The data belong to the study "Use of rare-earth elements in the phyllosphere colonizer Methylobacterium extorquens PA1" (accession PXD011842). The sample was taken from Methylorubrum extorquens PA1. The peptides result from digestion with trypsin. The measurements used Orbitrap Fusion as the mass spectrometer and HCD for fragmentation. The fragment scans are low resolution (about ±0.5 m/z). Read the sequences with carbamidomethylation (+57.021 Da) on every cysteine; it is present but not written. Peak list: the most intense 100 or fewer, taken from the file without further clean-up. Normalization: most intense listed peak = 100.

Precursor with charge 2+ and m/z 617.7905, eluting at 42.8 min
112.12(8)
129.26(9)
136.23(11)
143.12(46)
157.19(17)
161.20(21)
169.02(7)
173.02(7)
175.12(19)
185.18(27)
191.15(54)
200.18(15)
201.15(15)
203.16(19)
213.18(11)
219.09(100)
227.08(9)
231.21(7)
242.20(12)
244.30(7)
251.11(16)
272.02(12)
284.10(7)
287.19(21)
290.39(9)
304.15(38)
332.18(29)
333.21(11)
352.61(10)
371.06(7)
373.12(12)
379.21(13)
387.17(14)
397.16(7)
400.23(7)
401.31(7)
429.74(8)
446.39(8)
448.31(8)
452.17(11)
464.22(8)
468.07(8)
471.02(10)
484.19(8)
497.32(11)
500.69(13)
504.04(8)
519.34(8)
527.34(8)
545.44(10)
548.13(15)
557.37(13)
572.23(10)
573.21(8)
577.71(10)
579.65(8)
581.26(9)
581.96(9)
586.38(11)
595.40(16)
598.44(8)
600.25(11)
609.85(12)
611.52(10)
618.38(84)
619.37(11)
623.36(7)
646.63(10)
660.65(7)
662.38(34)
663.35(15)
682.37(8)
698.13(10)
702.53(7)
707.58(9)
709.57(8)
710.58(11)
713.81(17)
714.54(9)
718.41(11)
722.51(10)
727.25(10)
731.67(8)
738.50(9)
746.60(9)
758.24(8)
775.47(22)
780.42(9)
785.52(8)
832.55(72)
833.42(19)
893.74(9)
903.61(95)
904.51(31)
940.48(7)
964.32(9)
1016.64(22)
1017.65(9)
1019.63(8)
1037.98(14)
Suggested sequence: SMIAGLNEDER
Certainty: almost certain
Other contenders: nothing close
Elemental formula: C49H83N15O20S | Precursor mass error: +0.4 ppm | Share of listed intensity explained: 39% | Bond coverage: 7 of 10 | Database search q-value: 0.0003 | Measured neutral mass: 1233.566 Da
Peak labels:
219.09	b2
903.61	y8
832.55	y7
191.15	a2
304.15	y2 or a3
662.38	y5
904.51	y8 isotope
332.18	b3
775.47	y6
1016.64	y9
287.19	y2-NH3
833.42	y7 isotope
175.12	y1
157.19	y1-H2O
663.35	y5 isotope
548.13	y4
1017.65	y9 isotope
401.31	y3-H2O